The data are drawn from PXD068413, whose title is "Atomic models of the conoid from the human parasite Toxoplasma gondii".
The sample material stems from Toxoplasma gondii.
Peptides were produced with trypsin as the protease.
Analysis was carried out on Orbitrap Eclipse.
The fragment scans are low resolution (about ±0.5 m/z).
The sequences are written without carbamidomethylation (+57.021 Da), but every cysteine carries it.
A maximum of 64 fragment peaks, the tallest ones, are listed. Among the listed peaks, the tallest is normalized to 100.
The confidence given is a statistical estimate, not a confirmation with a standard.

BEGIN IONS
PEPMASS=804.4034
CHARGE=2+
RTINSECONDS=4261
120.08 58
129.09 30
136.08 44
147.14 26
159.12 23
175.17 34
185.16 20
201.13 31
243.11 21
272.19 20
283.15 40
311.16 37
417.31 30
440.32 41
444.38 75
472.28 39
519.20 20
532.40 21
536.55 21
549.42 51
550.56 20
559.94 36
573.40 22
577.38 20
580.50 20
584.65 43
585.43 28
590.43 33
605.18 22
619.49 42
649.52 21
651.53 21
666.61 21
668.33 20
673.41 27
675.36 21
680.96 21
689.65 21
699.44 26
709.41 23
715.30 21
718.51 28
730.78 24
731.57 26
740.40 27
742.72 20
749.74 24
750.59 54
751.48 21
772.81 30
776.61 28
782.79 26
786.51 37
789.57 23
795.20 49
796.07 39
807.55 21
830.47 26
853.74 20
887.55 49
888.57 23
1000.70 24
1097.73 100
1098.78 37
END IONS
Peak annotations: 175.17 is y1 +R, 472.28 is y4 +PVT, 619.49 is y5 +F, 750.59 is y6 +M, 887.55 is y7 +H, 444.38 is y7²⁺, 1000.70 is y8 +I, 1097.73 is y9 +P, 549.42 is y9²⁺, 649.52 is y11²⁺ +EA, 311.16 is b2 +FY, 440.32 is b3 +E, 590.43 is b5-H2O, 283.15 is a2, 830.47 is a7, 795.20 is prec-H2O²⁺, 136.08 is imm Y, 751.48 is y6 13C, 888.57 is y7 13C, 1098.78 is y9 13C
Ranked matches:
1) FYEAPIHMFPVTR, probability 99%
Modifications: none; Chemical formula: C77H110N18O18S; Precursor mass error: -2.7 ppm; Intensity explained: 43%; Backbone bonds with an ion: 9 of 12; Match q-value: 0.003; Species: Toxoplasma gondii